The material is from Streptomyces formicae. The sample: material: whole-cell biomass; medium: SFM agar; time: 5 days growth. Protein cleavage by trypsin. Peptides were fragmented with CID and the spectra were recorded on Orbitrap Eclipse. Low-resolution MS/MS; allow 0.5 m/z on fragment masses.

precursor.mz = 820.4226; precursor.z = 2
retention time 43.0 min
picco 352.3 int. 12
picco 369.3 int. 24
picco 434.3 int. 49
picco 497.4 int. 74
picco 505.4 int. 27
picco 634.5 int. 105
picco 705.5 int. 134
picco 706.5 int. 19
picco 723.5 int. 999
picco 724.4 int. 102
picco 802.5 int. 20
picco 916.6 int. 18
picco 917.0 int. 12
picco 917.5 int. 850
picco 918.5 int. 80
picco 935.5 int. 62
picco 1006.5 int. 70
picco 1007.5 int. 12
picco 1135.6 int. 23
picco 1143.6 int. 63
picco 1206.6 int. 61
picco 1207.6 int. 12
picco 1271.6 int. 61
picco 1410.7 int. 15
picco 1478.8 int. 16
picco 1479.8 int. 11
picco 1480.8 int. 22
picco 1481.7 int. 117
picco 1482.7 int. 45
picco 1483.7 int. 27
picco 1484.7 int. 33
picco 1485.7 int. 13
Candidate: [TMTpro]-EAEAPDPEQPPR
Confidence: 90%
Monoisotopic mass: 1638.8174 Da | Precursor mass error: +8.1 ppm | Share of listed intensity explained: 87% | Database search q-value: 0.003 | Organism: Streptomyces formicae | Order not fixed by the main ion series: P7-E8, P10-R12
Identified fragments: {"y3": 369.3, "y4": 497.4, "y6": 723.5, "y8": 935.5, "y9": 1006.5, "y10": 1135.6, "y11": 1206.6, "b1": 434.3, "b2": 505.4, "b3": 634.5, "b4": 705.5, "b5": 802.5, "b6": 917.5, "b8": 1143.6, "b9": 1271.6, "y3-NH3": 352.3, "y6 iso1": 724.4, "y9 iso1": 1007.5, "y11 iso1": 1207.6}